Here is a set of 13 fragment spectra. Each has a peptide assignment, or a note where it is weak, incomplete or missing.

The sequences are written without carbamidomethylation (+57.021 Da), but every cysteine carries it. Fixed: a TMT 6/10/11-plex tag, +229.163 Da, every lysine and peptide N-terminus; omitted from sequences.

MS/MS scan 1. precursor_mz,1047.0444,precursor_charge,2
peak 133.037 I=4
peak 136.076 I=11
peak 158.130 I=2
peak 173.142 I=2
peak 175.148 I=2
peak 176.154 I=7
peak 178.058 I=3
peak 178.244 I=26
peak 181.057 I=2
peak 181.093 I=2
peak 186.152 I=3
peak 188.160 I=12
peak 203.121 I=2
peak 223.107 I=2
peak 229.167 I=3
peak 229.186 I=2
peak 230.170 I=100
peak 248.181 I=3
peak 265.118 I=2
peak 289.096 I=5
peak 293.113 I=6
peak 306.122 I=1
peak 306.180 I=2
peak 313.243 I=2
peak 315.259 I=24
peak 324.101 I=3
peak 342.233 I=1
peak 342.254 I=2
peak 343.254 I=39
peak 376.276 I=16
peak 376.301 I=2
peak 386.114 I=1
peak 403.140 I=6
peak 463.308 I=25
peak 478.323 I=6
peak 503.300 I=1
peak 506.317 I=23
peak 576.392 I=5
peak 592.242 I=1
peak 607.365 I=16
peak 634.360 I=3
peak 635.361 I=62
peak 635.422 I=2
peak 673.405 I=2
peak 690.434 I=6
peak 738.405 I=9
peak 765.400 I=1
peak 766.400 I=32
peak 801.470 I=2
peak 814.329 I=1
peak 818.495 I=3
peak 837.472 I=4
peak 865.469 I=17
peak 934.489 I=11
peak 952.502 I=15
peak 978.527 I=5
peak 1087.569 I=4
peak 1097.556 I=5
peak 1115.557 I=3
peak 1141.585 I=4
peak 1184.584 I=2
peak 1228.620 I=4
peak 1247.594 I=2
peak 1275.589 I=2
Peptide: LYEMVSYCQNISK, probability 0.99
Formula: C87[13C]8H151N19[15N]2O27S2 | Cleavages seen: 12 of 12 | Order not fixed by the main ion series: none
Peak labels:
ion	m/z
imm. Y	136.08
tag ion	230.17
YE-CO internal	265.12
CQ internal	289.10
YE internal	293.11
a1	315.26
YC internal	324.10
b1	343.25
y1	376.28
CQN internal	403.14
y2	463.31
a2	478.32
b2	506.32
y3	576.39
a3	607.37
b3	635.36
y4-NH3	673.41
y4	690.43
a4	738.41
b4	766.40
y5-NH3	801.47
y5	818.50
a5	837.47
b5	865.47
b6-H2O	934.49
b6	952.50
y6	978.53
a7	1087.57
b7-H2O	1097.56
b7	1115.56
y7	1141.59
y8	1228.62
a8	1247.59
b8	1275.59

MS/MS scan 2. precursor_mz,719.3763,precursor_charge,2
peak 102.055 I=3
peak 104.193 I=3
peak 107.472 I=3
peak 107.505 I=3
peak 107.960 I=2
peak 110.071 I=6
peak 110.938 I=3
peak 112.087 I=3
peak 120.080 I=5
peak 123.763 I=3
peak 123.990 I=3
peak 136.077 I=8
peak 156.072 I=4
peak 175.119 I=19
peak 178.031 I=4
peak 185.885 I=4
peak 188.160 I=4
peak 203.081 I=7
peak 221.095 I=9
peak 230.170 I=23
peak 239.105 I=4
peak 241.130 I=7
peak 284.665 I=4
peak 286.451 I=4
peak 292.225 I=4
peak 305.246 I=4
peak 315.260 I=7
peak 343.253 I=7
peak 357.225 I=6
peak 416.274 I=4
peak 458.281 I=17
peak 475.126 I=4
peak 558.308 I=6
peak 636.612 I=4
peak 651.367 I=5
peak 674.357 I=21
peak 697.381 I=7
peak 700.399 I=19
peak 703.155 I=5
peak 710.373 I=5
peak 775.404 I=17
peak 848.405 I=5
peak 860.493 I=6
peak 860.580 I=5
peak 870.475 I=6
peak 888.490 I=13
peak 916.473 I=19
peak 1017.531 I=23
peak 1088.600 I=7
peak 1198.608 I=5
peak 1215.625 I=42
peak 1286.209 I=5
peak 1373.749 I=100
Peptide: LDTDTLEVM(ox)R, probability 0.99
Formula: C57[13C]4H105N14[15N]O22S | Cleavages seen: 7 of 9 | Order not fixed by the main ion series: T3-D4, V8-M9
Peak labels:
ion	m/z
imm. E	102.06
imm. R-NH3	112.09
y1	175.12
tag ion	230.17
a1	315.26
b1	343.25
y3-CH4SO	357.23
b2	458.28
b4	674.36
y6-CH4SO	700.40
parent-H2O²⁺	710.37
b5	775.40
a6	860.49
b6-H2O	870.48
b6	888.49
y8-CH4SO	916.47
b7	1017.53

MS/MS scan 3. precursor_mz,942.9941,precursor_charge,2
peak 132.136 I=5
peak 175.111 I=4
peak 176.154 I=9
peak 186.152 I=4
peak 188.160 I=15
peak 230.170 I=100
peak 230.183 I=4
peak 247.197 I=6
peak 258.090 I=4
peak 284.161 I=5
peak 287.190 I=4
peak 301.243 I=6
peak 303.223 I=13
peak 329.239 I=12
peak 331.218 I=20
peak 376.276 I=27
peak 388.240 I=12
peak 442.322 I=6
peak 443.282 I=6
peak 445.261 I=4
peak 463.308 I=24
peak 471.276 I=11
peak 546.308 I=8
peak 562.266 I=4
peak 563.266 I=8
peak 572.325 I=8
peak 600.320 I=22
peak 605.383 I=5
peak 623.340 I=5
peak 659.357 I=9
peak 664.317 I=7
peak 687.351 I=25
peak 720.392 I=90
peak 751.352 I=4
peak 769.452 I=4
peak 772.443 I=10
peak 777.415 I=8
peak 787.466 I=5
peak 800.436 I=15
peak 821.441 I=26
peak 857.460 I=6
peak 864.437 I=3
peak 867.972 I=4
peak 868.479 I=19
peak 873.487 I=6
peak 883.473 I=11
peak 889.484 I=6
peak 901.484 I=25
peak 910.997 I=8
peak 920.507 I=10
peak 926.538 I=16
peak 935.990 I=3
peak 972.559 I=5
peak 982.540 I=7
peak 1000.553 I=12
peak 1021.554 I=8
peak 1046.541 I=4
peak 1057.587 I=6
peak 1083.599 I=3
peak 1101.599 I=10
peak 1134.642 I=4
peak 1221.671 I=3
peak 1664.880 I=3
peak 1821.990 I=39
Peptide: TGM(ox)ESLTVTPCSK, probability 0.99
Formula: C73[13C]8H139N17[15N]2O27S2 | Cleavages seen: 11 of 12 | Order not fixed by the main ion series: M3-E4
Peak labels:
ion	m/z
tag ion	230.17
a1	303.22
b1	331.22
y1	376.28
b2	388.24
y2	463.31
b3-CH4SO	471.28
b4-CH4SO	600.32
y3	623.34
b4	664.32
b5-CH4SO	687.35
y4	720.39
b5	751.35
b6-CH4SO	800.44
y5	821.44
b6	864.44
b7-CH4SO	901.48
parent-CH4SO²⁺	911.00
y6	920.51
b8-CH4SO	1000.55
y7	1021.55
b8-H2O	1046.54
b9-CH4SO	1101.60
y8	1134.64
y9	1221.67

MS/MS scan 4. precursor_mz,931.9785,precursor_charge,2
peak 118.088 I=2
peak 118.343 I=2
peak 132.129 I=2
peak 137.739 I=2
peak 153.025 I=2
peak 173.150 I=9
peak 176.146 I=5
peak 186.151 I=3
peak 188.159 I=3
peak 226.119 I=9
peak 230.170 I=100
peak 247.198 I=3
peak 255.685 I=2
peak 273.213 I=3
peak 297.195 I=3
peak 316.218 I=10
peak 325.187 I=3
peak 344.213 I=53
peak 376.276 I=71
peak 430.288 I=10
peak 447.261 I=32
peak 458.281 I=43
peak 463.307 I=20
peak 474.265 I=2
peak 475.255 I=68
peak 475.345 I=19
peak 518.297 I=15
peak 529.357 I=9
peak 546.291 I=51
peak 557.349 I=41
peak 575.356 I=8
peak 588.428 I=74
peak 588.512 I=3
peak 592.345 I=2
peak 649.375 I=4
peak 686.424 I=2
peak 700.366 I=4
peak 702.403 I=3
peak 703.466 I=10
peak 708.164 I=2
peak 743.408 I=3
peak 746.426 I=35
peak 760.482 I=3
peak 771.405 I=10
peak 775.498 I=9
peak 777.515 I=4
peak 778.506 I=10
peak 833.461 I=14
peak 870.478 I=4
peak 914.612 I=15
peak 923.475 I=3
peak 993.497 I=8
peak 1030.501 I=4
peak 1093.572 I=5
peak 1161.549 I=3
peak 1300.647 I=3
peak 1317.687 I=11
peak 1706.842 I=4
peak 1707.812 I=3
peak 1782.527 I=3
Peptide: NMAPGAVCSPGESK, probability 0.99
Formula: C72[13C]8H133N19[15N]2O25S2 | Cleavages seen: 12 of 13 | Order not fixed by the main ion series: P4-G5
Peak labels:
ion	m/z
APG internal	226.12
tag ion	230.17
a1	316.22
PGAV internal	325.19
b1	344.21
y1	376.28
a2	447.26
y2	463.31
b2	475.26
a3	518.30
b3	546.29
y3	592.35
y4	649.38
b5	700.37
a6	743.41
y5	746.43
b6	771.41
y6	833.46
b7	870.48
parent-NH3²⁺	923.48
y7	993.50
b8	1030.50
y11-NH3	1300.65
y11	1317.69

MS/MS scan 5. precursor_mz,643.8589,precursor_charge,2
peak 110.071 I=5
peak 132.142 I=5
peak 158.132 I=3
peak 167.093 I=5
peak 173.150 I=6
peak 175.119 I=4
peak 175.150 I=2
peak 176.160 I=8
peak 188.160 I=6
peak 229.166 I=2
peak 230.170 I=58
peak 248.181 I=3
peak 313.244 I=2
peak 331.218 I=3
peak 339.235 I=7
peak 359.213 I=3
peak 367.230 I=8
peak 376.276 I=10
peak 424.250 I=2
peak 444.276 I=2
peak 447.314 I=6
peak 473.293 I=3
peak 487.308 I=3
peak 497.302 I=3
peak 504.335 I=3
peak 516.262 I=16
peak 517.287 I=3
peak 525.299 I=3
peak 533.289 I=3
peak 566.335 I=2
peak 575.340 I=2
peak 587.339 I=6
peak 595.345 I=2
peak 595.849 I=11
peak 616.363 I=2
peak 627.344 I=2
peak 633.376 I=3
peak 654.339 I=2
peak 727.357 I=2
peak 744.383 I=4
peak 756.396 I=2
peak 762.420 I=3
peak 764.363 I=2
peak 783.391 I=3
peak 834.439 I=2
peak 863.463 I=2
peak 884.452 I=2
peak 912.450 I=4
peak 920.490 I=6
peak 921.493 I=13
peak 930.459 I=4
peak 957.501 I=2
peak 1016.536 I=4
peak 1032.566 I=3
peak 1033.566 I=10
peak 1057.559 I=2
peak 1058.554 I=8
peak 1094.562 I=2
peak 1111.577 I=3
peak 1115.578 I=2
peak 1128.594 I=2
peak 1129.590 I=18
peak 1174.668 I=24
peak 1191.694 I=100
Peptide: HGTEEQK, probability 0.90
Formula: C49[13C]8H93N13[15N]2O18 | Cleavages seen: 6 of 6 | Order not fixed by the main ion series: none
Peak labels:
ion	m/z
imm. H	110.07
tag ion	230.17
a1	339.24
b1	367.23
y1	376.28
b2	424.25
y2-NH3	487.31
a3	497.30
y2	504.34
b3	525.30
y3	633.38
b4	654.34
y4	762.42
b5	783.39
y5	863.46
y6	920.49

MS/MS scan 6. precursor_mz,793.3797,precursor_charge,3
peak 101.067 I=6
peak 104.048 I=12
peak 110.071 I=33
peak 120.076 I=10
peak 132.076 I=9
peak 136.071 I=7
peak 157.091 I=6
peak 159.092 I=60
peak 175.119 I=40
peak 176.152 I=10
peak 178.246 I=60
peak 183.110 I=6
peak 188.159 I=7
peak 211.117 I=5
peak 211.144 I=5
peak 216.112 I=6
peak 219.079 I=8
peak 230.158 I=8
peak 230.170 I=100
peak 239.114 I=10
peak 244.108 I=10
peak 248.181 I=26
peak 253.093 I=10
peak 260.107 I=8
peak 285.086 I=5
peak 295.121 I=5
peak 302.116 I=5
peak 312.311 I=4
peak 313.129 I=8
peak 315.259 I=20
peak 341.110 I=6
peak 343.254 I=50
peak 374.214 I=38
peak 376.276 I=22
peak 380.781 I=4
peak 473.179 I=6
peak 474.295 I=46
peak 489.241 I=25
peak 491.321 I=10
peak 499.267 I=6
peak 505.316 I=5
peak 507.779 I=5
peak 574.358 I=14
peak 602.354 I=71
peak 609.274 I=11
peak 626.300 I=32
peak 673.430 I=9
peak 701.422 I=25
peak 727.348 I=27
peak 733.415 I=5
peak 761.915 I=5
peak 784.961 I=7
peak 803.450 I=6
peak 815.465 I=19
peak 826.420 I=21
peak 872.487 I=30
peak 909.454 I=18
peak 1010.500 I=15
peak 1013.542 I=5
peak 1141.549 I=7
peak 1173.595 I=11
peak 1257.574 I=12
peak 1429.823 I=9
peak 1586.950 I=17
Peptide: IMQVNGWDM(ox)TMVTHDQAR, probability 0.55; IMQVNGWDMTM(ox)VTHDQAR, probability 0.40
Peak labels, taking the likeliest candidate:
ion	m/z
imm. H	110.07
imm. W	159.09
y1	175.12
TH-CO internal	211.12
GW-CO internal	216.11
tag ion	230.17
TH internal	239.11
GW internal	244.11
HD internal	253.09
MQ internal	260.11
WD internal	302.12
a1	315.26
b1	343.25
y3	374.21
NGWD internal	473.18
b2	474.30
y4	489.24
a3	574.36
b3	602.35
y5-NH3	609.27
y5	626.30
a4	673.43
b4	701.42
y6	727.35
b5	815.47
y7	826.42
b6	872.49
y10-CH4SO	1141.55
b8	1173.60

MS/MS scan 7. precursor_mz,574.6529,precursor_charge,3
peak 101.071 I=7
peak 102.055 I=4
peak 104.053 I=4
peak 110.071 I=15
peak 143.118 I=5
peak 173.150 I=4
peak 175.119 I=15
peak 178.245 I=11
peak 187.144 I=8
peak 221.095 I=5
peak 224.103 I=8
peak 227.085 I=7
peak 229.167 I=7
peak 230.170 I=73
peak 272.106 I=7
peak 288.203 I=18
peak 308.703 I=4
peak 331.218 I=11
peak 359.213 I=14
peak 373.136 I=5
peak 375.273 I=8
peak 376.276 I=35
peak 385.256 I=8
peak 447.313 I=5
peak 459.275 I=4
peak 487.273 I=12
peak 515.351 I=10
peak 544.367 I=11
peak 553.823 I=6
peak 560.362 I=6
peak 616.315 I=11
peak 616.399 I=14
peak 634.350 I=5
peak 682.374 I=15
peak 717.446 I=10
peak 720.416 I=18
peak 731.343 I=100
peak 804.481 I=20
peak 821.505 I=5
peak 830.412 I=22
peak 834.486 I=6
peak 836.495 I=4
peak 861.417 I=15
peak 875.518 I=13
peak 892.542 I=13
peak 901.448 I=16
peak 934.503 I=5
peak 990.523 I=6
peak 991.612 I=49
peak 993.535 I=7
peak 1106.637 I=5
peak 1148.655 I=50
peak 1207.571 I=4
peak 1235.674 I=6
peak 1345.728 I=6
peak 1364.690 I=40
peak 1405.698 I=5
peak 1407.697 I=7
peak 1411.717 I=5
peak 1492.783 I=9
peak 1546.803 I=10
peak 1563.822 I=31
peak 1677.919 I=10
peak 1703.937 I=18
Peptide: EQEDVASTTRK, probability 0.99
Formula: C66[13C]8H126N18[15N]2O26 | Cleavages seen: 7 of 10 | Order not fixed by the main ion series: S7-R10
Peak labels:
ion	m/z
imm. Q	101.07
imm. E	102.06
tag ion	230.17
y3-NH3²⁺	308.70
a1	331.22
b1	359.21
QED internal	373.14
y1	376.28
a2	459.28
b2	487.27
y2-NH3	515.35
y8²⁺	553.82
b3	616.32
y3-NH3	616.40
y10²⁺	682.37
y4-NH3	717.45
b4	731.34
y5-NH3	804.48
y5	821.51
b5	830.41
y6-NH3	875.52
y6	892.54
b6	901.45
y7	991.61
y8	1106.64
y9	1235.67
y10-H2O	1345.73

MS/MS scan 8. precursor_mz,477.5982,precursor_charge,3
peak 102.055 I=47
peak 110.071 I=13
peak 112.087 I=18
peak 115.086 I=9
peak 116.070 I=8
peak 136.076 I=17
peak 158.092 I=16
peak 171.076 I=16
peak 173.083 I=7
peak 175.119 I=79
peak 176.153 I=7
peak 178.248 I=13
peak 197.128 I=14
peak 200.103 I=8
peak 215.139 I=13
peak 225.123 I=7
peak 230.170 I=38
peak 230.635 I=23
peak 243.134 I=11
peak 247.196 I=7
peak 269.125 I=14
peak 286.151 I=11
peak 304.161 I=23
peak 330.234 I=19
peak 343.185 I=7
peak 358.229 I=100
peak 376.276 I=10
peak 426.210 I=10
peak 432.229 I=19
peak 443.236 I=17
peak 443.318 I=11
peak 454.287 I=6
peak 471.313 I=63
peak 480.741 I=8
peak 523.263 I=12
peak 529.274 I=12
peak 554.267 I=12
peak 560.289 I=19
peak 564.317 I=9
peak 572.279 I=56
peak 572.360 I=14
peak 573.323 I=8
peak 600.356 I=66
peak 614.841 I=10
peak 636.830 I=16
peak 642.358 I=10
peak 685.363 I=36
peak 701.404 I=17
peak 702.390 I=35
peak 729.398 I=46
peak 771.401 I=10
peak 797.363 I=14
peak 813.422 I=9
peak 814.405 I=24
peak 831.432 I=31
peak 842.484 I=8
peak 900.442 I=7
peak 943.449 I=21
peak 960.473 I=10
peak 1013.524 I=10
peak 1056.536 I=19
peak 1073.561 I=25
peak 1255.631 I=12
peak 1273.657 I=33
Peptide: QLEELERER, probability 0.99
Formula: C57[13C]4H104N17[15N]O21 | Cleavages seen: 8 of 8 | Order not fixed by the main ion series: none
Peak labels:
ion	m/z
imm. E	102.06
imm. R-NH3	112.09
y1-NH3	158.09
y1	175.12
LE-CO internal	215.14
LE-H2O internal	225.12
tag ion	230.17
y3²⁺	230.64
LE internal	243.13
y2-H2O	286.15
y2	304.16
a1	330.23
y5-NH3²⁺	343.19
b1	358.23
y3-NH3	443.24
a2	443.32
b2-NH3	454.29
b2	471.31
y7²⁺	480.74
b7²⁺	564.32
y4-NH3	572.28
a3	572.36
b3	600.36
y5-NH3	685.36
a4	701.40
y5	702.39
b4	729.40
y6-H2O	813.42
y6-NH3	814.41
y6	831.43
b5	842.48
y7-NH3	943.45
y7	960.47
y8-NH3	1056.54
y8	1073.56

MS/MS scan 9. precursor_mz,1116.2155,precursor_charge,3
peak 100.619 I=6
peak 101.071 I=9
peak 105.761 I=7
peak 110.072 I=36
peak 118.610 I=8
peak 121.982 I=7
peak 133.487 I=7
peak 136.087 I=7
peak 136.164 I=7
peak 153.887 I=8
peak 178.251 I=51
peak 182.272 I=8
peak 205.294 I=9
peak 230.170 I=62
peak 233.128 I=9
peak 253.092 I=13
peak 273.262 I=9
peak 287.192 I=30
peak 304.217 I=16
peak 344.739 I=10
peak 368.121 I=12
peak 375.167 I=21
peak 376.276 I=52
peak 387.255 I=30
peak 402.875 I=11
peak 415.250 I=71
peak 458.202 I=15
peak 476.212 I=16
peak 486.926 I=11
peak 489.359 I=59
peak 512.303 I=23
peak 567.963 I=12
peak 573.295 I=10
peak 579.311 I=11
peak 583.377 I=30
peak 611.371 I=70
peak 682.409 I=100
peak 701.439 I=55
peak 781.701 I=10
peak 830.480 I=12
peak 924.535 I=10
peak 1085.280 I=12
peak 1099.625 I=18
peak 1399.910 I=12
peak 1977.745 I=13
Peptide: GQPVAPYNTTQFLMDDHDQEEPDLK, probability 0.90
Formula: C141[13C]8H226N34[15N]2O49S | Cleavages seen: 9 of 24 | Order not fixed by the main ion series: P6-E20, P22-D23
Peak labels:
ion	m/z
imm. Q	101.07
imm. H	110.07
tag ion	230.17
DH internal	253.09
b1	287.19
DDH internal	368.12
PYN internal	375.17
y1	376.28
a2	387.26
b2	415.25
PYNT internal	476.21
y2	489.36
b3	512.30
a4	583.38
b4	611.37
b5	682.41
y4	701.44
y5	830.48

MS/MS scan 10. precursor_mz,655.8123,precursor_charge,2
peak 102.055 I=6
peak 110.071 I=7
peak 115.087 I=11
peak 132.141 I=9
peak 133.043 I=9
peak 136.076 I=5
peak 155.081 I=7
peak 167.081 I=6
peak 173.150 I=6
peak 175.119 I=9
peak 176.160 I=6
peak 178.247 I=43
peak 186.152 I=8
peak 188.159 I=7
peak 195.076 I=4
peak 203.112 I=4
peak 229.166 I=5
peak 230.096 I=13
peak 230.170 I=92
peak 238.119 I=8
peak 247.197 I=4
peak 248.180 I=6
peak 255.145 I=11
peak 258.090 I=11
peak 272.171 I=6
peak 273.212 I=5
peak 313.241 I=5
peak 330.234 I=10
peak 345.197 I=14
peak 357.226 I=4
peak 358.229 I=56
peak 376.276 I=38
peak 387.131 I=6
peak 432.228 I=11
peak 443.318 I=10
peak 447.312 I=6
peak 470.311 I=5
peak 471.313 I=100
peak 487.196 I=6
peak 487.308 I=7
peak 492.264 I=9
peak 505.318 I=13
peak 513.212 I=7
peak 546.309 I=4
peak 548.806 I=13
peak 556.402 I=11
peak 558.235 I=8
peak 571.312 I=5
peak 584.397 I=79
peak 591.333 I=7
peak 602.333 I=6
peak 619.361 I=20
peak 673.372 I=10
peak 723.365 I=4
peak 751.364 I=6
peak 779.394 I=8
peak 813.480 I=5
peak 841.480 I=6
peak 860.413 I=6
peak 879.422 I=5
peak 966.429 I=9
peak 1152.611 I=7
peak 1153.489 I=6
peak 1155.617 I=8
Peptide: DFVCAGCPR, probability 0.90
Formula: C52[13C]4H88N15[15N]O16S2 | Cleavages seen: 7 of 8 | Order not fixed by the main ion series: A5-G6
Peak labels:
ion	m/z
imm. C(cam)	133.04
y1	175.12
tag ion	230.17
y2-NH3	255.15
y2	272.17
b1	345.20
b2	492.26
b3	591.33
a4	723.37
b4	751.36
b6	879.42
y8	966.43

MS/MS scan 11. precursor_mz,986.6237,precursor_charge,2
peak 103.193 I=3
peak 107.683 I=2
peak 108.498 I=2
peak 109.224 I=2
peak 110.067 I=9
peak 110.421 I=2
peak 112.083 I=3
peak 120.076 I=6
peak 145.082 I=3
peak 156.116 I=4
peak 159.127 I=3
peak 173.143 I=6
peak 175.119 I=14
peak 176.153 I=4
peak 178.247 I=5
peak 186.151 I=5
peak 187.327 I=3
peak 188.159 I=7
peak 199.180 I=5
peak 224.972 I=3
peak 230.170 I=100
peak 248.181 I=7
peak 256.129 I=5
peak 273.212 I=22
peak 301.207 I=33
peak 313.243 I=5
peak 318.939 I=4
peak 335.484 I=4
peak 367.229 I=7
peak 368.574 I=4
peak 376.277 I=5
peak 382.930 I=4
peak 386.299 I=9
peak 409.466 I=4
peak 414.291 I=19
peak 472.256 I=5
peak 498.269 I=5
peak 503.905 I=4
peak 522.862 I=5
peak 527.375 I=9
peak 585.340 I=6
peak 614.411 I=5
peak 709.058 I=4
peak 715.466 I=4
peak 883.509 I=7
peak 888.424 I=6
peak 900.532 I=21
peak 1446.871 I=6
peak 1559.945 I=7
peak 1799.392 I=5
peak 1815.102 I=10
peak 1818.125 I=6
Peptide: AILSTKPPGTFLLR, probability 0.99
Formula: C87[13C]8H160N20[15N]2O22 | Cleavages seen: 6 of 13 | Order not fixed by the main ion series: T5-K6, P7-L13
Peak labels:
ion	m/z
y1	175.12
tag ion	230.17
PGT internal	256.13
a1	273.21
b1	301.21
a2	386.30
b2	414.29
b3	527.38
b4	614.41
y8-NH3	883.51
y8	900.53

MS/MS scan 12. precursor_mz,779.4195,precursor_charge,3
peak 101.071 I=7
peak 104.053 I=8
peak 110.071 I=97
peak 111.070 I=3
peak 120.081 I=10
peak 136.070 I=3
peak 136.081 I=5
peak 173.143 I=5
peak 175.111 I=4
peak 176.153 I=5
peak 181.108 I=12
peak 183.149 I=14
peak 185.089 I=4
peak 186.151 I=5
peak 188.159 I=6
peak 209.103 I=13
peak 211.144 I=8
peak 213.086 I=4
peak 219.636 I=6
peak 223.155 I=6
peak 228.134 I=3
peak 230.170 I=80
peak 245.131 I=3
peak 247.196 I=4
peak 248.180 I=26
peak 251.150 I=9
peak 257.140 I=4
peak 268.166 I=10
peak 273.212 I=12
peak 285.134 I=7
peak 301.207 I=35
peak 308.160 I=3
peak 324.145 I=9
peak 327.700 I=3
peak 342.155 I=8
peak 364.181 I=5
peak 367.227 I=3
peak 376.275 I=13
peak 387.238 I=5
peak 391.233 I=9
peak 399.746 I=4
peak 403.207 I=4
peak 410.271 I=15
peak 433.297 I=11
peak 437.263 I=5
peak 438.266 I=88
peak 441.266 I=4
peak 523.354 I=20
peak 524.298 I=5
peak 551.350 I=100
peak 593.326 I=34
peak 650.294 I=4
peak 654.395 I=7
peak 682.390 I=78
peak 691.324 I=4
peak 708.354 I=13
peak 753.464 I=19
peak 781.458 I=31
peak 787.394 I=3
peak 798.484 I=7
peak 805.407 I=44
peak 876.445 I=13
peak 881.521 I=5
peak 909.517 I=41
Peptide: AHLMVQPLGFHAPDCGK, probability 0.99
Formula: C99[13C]8H168N26[15N]2O26S2 | Cleavages seen: 12 of 16 | Order not fixed by the main ion series: P7-H11
Peak labels:
ion	m/z
imm. Q	101.07
imm. M	104.05
imm. H	110.07
imm. F	120.08
HA-CO internal	181.11
PL-CO internal	183.15
HA internal	209.10
PL internal	211.14
PD internal	213.09
b2²⁺	219.64
HL-CO internal	223.16
VQ internal	228.13
tag ion	230.17
LM internal	245.13
HL internal	251.15
FH-CO internal	257.14
PLG internal	268.17
a1	273.21
FH internal	285.13
b1	301.21
GFH internal	342.16
y1	376.28
b5²⁺	391.23
y5²⁺	403.21
a2	410.27
y2	433.30
b2	438.27
a3	523.35
b3	551.35
y3	593.33
a4	654.40
b4	682.39
y4-NH3	691.32
y4	708.35
a5	753.46
b5	781.46
y5-H2O	787.39
y5	805.41
y6	876.45
a6	881.52
b6	909.52

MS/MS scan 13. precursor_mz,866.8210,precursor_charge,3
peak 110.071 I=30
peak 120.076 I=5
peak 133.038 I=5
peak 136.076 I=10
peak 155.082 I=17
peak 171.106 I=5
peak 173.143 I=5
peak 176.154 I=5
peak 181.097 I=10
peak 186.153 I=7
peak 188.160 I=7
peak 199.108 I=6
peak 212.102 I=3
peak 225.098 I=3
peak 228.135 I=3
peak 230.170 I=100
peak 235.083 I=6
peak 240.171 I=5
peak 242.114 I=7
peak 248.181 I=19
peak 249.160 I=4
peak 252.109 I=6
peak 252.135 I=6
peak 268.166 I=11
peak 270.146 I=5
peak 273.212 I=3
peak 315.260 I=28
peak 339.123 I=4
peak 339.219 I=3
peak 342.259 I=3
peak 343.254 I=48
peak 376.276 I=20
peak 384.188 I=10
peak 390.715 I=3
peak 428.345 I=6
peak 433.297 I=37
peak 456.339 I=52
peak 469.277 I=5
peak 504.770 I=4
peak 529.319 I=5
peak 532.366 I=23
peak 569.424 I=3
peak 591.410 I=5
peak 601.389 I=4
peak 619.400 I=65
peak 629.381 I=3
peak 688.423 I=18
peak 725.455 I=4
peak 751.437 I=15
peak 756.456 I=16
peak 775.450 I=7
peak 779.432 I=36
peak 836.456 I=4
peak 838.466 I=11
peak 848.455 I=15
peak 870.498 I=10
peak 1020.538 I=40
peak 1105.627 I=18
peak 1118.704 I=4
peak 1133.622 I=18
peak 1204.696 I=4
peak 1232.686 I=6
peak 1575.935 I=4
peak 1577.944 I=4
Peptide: IIYCSPGLVPTANLNHSVGK, probability 0.99
Formula: C111[13C]8H194N28[15N]2O32S | Cleavages seen: 12 of 19 | Order not fixed by the main ion series: S5-G7, P10-L14, H16-S17
Peak labels:
ion	m/z
imm. H	110.07
imm. Y	136.08
PG internal	155.08
PT-H2O internal	181.10
PT internal	199.11
HS internal	225.10
NL internal	228.14
tag ion	230.17
SPG internal	242.11
NH internal	252.11
PTA-H2O internal	252.14
PGL internal	268.17
PTA internal	270.15
a1	315.26
b1	343.25
y1	376.28
PTAN internal	384.19
a2	428.35
y2	433.30
b2	456.34
y3	532.37
a3	591.41
b3-H2O	601.39
b3	619.40
a4	751.44
y5	756.46
b4	779.43
b5-H2O	848.46
y6	870.50
b7	1020.54
a8	1105.63
b8	1133.62
a9	1204.70
b9	1232.69

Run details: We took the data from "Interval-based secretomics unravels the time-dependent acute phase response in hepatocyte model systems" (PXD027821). Taxon: Homo sapiens. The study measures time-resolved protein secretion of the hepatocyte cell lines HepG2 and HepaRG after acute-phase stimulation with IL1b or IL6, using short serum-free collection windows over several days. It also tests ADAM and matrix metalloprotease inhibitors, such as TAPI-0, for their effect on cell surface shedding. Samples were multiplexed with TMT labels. Cleaved with trypsin. The instrument was Q Exactive.